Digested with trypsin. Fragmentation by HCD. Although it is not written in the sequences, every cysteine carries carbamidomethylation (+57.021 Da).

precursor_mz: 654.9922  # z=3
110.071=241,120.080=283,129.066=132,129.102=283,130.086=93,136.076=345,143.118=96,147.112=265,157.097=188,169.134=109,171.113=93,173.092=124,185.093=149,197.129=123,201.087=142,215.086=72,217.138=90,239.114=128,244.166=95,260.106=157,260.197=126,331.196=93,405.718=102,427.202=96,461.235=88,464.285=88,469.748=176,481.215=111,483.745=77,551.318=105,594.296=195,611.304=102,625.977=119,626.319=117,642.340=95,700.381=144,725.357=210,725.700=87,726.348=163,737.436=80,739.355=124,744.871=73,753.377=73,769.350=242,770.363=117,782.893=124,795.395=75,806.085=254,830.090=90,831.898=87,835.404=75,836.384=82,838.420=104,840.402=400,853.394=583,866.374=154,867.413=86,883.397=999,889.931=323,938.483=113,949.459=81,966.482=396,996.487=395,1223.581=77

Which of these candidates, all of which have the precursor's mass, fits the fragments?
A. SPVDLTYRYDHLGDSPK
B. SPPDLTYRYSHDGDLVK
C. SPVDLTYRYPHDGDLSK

Answer: A
The matched b and y ions number 11 for A, 5 for B and 8 for C.

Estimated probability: 99%
Marked peaks:
840.402,y14²⁺
136.076,immonium Y
889.931,y15²⁺
129.102,y1-H2O
147.112,y1
110.071,immonium H
594.296,y10²⁺
157.097,a2
726.348,y12²⁺
185.093,b2
782.893,y13²⁺
625.977,y16³⁺
938.483,y16²⁺
244.166,y2
331.196,y3
130.086,y1-NH3
831.898,y14-NH3²⁺
753.377,y7